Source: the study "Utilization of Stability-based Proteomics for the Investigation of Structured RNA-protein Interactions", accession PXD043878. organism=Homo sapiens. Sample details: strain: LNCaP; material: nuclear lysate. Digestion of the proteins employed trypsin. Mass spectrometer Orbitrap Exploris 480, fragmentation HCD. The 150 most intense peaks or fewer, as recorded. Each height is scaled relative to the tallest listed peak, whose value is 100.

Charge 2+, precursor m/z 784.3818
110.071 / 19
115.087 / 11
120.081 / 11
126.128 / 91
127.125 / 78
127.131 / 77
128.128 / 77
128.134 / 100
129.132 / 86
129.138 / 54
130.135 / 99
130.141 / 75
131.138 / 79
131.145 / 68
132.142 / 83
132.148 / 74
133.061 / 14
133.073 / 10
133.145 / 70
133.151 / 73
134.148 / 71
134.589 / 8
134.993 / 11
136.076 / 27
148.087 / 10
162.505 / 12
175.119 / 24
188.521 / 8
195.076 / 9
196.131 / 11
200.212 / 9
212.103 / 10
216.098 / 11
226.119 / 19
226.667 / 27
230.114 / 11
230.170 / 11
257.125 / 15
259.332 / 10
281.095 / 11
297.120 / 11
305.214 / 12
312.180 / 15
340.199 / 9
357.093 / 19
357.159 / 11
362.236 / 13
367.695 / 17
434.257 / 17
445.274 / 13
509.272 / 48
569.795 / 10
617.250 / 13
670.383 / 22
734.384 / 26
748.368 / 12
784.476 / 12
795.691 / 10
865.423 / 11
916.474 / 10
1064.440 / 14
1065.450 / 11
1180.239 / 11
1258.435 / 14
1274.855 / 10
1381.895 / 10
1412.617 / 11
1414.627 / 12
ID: [TMTpro]-GM[Oxidation]PQMNTQQVN [strong]
Mods: a TMTpro tag on the N-terminus and oxidation on M2
Calculated monoisotopic mass: 1566.7455 Da
Precursor mass error: +2.3 ppm
Share of listed intensity explained: 71%
Bonds covered: 4 of 10
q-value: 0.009
Protein match: Caprin-1 (CAPRIN1, Q14444)
Position in protein: 699-709
Species: Homo sapiens
Residues whose order the peaks leave open: P3-Q4, N6-N11
Fragment assignments:
* 126.128 = tag reporter
* 127.125 = tag reporter
* 127.131 = tag reporter
* 128.128 = tag reporter
* 128.134 = tag reporter
* 129.132 = tag reporter
* 129.138 = tag reporter
* 130.135 = tag reporter
* 130.141 = tag reporter
* 131.138 = tag reporter
* 131.145 = tag reporter
* 132.142 = tag reporter
* 132.148 = tag reporter
* 133.145 = tag reporter
* 133.151 = tag reporter
* 134.148 = tag reporter
* 305.214 = cleaved tag
* 362.236 = b1
* 445.274 = b2-CH4SO
* 509.272 = b2
* 670.383 = b4-CH4SO
* 734.384 = b4
* 865.423 = b5